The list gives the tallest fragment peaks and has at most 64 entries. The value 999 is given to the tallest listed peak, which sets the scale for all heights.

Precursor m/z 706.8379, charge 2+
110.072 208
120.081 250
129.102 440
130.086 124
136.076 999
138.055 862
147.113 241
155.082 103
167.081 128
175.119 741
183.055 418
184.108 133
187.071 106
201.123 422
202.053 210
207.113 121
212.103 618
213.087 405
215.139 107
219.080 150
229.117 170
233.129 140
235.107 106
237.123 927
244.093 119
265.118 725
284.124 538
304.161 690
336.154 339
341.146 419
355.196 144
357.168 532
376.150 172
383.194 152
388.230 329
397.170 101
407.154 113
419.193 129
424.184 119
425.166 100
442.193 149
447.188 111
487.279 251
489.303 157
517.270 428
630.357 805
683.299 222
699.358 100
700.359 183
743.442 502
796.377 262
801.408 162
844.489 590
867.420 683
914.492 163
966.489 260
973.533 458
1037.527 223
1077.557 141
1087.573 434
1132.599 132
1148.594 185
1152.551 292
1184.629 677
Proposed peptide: YPDAVALTYDER
Confidence in the match: 0.99
Mass error: -0.5 ppm
Explained intensity: 27%
Bonds covered: 9 of 11
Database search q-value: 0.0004
Observed mass: 1411.661 Da
Order taken from the database: Y1-P2, T8-Y9
Ions assigned:
110.072 208 ?
120.081 250 ?
129.102 440 ?
130.086 124 ?
136.076 999 Y immonium
138.055 862 ?
147.113 241 ?
155.082 103 ?
167.081 128 ?
175.119 741 y_1
183.055 418 ?
184.108 133 ?
187.071 106 ?
201.123 422 ?
202.053 210 ?
207.113 121 ?
212.103 618 ?
213.087 405 ?
215.139 107 ?
219.080 150 ?
229.117 170 ?
233.129 140 a_2
235.107 106 ?
237.123 927 ?
244.093 119 ?
265.118 725 ?
284.124 538 internal-PDA
304.161 690 y_2
336.154 339 ?
341.146 419 ?
355.196 144 ?
357.168 532 ?
376.150 172 b_3
383.194 152 internal-PDAV
388.230 329 ?
397.170 101 ?
407.154 113 ?
419.193 129 y_3
424.184 119 ?
425.166 100 ?
442.193 149 ?
447.188 111 b_4
487.279 251 ?
489.303 157 ?
517.270 428 ?
630.357 805 ?
683.299 222 y_5
699.358 100 ?
700.359 183 ?
743.442 502 ?
796.377 262 y_6
801.408 162 ?
844.489 590 ?
867.420 683 y_7
914.492 163 ?
966.489 260 y_8
973.533 458 ?
1037.527 223 y_9
1077.557 141 ?
1087.573 434 ?
1132.599 132 ?
1148.594 185 ?
1152.551 292 y_10
1184.629 677 ?

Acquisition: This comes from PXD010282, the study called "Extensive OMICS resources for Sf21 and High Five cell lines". Species listed for the study: Spodoptera frugiperda and Trichoplusia ni. The digest was prepared with trypsin. The software merged each recognised isotope cluster into one peak at charge 1.